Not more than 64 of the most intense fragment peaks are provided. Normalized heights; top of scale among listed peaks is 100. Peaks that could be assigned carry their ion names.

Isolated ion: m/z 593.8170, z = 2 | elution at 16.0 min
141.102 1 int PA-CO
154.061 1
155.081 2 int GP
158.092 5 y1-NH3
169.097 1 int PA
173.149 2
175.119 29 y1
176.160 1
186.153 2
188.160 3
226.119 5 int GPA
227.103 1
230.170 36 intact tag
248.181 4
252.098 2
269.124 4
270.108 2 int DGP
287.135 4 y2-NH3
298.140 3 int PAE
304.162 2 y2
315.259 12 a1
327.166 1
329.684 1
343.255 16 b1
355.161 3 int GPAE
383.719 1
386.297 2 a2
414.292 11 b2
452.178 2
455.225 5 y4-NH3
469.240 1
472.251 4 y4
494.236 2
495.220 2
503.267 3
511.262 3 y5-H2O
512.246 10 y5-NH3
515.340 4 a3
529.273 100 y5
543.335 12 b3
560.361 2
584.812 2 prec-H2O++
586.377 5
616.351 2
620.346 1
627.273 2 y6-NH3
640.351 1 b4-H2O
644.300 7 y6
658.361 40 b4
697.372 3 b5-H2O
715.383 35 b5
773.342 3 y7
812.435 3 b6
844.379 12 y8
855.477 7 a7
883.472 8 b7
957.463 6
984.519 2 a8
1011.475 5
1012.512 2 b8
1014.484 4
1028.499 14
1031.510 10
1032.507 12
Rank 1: (+229.16)-LAEDGPAER, probability 0.99
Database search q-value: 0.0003

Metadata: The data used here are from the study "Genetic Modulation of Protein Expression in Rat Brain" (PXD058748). Sample species: Rattus norvegicus. Digestion enzyme: trypsin. Acquisition details: instrument Orbitrap Fusion, fragmentation HCD.